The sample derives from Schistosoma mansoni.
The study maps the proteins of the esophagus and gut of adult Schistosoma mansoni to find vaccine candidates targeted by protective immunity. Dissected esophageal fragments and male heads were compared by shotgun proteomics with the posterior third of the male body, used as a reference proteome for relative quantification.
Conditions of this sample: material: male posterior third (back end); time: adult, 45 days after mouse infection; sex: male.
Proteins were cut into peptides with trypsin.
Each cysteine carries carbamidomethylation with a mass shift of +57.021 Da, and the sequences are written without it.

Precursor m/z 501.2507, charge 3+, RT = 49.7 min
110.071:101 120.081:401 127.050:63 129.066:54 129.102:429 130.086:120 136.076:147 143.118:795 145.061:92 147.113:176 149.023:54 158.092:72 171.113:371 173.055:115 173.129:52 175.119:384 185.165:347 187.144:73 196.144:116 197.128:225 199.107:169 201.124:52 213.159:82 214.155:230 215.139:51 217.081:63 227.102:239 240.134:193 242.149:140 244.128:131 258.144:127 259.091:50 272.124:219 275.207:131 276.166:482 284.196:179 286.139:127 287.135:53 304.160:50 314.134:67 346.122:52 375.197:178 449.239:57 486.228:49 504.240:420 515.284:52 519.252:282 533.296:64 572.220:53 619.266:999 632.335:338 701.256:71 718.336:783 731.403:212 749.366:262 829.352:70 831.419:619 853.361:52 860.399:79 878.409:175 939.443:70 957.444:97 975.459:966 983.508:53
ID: DGLQLPESEEEKK
Posterior probability: 99%
Backbone bonds with an ion: 8 of 12
Precursor neutral mass: 1500.730 Da
Fragment ions:
m/z 129.102: y1-18
m/z 130.086: y1-17
m/z 145.061: a2
m/z 147.113: y1
m/z 173.055: b2
m/z 258.144: a3
m/z 275.207: y2
m/z 286.139: b3
m/z 515.284: y4-18
m/z 533.296: y4
m/z 749.366: y6
m/z 860.399: y7-18
m/z 878.409: y7
m/z 957.444: y8-18
m/z 975.459: y8